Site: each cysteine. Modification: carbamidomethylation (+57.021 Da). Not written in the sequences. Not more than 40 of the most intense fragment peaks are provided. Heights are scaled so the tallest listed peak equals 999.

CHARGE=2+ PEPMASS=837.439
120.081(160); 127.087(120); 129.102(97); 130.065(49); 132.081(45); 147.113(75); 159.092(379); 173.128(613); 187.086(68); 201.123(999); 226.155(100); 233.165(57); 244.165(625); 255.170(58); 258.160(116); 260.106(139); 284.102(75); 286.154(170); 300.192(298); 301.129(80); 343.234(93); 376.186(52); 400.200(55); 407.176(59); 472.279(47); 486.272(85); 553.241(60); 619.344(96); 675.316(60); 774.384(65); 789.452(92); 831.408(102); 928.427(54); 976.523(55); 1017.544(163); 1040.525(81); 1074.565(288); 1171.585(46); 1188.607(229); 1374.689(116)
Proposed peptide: TVVWNGPMGLFEVPK
Confidence in the match: 0.99
Modified residues: none; Theoretical neutral mass: 1672.8647 Da; Explained intensity: 83%; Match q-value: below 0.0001; Protein: Phosphoglycerate kinase (pgk, Q1D8J0); Location: 313-327; Protein's organism: Myxococcus xanthus; Observed mass: 1672.863 Da
Peak identities:
b2: 201.123
y2: 244.165
a2: 173.128
Imm-W: 159.092
b3: 300.192
y10: 1074.565
y11: 1188.607
internal-VW: 286.154
y9: 1017.544
Imm-F: 120.081
internal-VW-CO: 258.160
y12: 1374.689
y2-H2O: 226.155
y1-H2O: 129.102
y5: 619.344
y3: 343.234
y7: 789.452
b4: 486.272
internal-WN: 301.129
y1: 147.113
internal-PMGLFE: 675.316
internal-VWN: 400.200
internal-FEV: 376.186
y4: 472.279
y11-NH3: 1171.585

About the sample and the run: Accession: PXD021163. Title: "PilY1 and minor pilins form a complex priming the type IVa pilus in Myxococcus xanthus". Taxonomy: Myxococcus xanthus DK 1622. Conditions of this sample: strain: DK1622 derivative. The protein sample was treated with trypsin for digestion. The experiment used Q Exactive as its mass spectrometer.